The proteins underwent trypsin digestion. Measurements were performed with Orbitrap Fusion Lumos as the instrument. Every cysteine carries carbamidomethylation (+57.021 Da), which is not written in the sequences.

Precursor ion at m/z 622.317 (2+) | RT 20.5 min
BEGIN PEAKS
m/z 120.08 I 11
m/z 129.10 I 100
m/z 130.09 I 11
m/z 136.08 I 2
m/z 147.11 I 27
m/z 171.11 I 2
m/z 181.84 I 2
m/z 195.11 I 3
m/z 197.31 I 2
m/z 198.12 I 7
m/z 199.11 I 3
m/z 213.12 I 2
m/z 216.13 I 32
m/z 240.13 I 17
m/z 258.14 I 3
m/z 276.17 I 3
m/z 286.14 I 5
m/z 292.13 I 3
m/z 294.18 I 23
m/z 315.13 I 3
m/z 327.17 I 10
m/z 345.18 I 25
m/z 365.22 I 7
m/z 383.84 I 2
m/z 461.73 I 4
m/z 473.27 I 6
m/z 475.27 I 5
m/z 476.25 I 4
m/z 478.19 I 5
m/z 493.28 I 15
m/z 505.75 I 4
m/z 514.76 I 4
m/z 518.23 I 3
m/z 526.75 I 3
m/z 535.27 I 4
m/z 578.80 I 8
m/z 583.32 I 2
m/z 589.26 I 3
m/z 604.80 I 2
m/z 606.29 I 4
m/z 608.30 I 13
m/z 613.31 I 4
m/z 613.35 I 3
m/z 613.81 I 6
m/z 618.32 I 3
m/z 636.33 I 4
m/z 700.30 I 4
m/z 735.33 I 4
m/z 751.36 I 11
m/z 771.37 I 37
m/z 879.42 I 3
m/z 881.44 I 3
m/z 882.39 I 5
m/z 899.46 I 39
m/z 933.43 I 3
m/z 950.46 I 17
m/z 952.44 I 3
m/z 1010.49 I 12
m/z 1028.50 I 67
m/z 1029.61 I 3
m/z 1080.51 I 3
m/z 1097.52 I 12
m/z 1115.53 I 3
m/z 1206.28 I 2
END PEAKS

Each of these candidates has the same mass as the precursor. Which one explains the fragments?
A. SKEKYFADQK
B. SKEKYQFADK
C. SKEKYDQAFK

Option C: SKEKYDQAFK. b and y ions with a match: 12 for A, 12 for B and 18 for C.

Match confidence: 99%
Assignments: 120.08 (imm F), 129.10 (y1-18), 130.09 (y1-17), 136.08 (imm Y), 147.11 (y1), 198.12 (b2-18), 199.11 (b2-17), 216.13 (b2), 240.13 (internal-KE-18), 258.14 (internal-KE), 276.17 (y2-18), 294.18 (y2), 315.13 (internal-DQA), 327.17 (b3-18), 345.18 (b3), 365.22 (y3), 473.27 (b4), 475.27 (y4-18), 476.25 (y4-17), 478.19 (internal-YDQA), 493.28 (y4), 505.75 (y8-18(2+)), 514.76 (y8(2+)), 578.80 (y9(2+)), 608.30 (y5), 613.31 (parent-18(2+)), 613.81 (parent-17(2+)), 618.32 (b5-18), 636.33 (b5), 751.36 (b6), 771.37 (y6), 879.42 (b7), 881.44 (y7-18), 899.46 (y7), 933.43 (b8-17), 950.46 (b8), 1010.49 (y8-18), 1028.50 (y8), 1097.52 (b9)